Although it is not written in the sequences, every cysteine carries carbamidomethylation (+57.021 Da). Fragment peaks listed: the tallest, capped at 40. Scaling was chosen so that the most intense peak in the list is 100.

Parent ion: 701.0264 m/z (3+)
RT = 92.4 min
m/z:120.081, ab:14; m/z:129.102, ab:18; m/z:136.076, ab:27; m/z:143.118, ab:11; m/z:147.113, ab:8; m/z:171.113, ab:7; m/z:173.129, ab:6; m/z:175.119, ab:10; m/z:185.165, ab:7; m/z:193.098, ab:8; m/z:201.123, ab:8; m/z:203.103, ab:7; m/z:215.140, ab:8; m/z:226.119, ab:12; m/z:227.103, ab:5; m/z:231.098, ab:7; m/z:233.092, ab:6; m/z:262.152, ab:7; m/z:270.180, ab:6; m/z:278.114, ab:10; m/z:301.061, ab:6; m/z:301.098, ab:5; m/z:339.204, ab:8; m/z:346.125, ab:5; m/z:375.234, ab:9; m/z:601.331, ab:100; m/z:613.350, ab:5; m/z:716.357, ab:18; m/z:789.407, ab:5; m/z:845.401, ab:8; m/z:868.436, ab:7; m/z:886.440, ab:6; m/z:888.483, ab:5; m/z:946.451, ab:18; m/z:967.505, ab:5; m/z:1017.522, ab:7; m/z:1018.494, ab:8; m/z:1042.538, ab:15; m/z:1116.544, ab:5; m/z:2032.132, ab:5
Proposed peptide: GYNIHSLTVGITEDPEISR
Match probability: 99%
Mods: none | Chemical formula: C91H145N25O32 | Monoisotopic mass: 2100.0487 Da | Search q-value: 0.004 | Measured neutral mass: 2100.057 Da
Peak assignments: imm Y 136.076, internal-GI-CO 143.118, internal-GI 171.113, internal-SL-CO 173.129, y1 175.119, a2 193.098, internal-SL 201.123, internal-TE-CO 203.103, internal-LT 215.140, internal-PE 227.103, internal-TE 231.098, y2 262.152, internal-VGI 270.180, internal-YN 278.114, internal-TED 346.125, y3 375.234, y5 601.331, y6 716.357, y7 845.401, b8-H2O 868.436, b8 886.440, y8 946.451, b9-H2O 967.505, b10 1042.538, y10 1116.544

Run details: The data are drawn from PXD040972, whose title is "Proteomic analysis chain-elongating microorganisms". Sample conditions: organism: Clostridium kluyveri-dominated enrichment culture; material: cell pellet; medium: mineral medium. Digested with trypsin. Instrument used: Q Exactive. Fragmentation used: HCD.